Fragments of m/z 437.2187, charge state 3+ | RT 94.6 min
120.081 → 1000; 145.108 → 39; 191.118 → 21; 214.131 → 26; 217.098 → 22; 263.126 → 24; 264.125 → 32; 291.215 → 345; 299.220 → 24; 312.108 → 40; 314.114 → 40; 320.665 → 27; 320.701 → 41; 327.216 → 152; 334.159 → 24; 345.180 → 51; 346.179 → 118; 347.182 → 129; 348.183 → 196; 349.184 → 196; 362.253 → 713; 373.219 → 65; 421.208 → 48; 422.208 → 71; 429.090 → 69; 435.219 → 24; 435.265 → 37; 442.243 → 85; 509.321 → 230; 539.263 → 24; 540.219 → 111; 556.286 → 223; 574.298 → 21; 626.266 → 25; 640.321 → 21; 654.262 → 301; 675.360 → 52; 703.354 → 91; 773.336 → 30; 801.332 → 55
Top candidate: [+144.1021]-S[+79.9663]LDNFFAK[+144.1021] [confident]
PTMs: an iTRAQ 4-plex tag on the N-terminus, phosphorylation on S1 and an iTRAQ 4-plex tag on K8; Chemical formula: C52[13C]6H89N12[15N]2O18P; Calculated mass: 1308.6359 Da; Precursor error: -1.2 ppm; Explained intensity: 71%; Cleavages seen: 6 of 7; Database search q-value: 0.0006; Protein: Protein CDV3 homolog (CDV3, Q9UKY7); Species: Homo sapiens; Order not shown by the fragments: L2-D3
Labelled peaks:
120.081 → imm F
145.108 → tag ion
291.215 → y(1)
312.108 → b(1)
327.216 → b(2)-98
362.253 → y(2)
442.243 → b(3)-98
509.321 → y(3)
540.219 → b(3)
556.286 → b(4)-98
626.266 → a(4)
654.262 → b(4)
703.354 → b(5)-98
773.336 → a(5)
801.332 → b(5)

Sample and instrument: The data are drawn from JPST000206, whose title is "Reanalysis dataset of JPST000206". The origin of the sample is Homo sapiens. Conditions of this sample: strain: HCT116; material: cells; extract: IMAC phosphopeptide enrichment; itraq mix: metastatic clone (116, 117) and non-metastatic parent clone (114, 115). Protease: trypsin. Tandem mass spectra were obtained on LTQ Orbitrap Velos.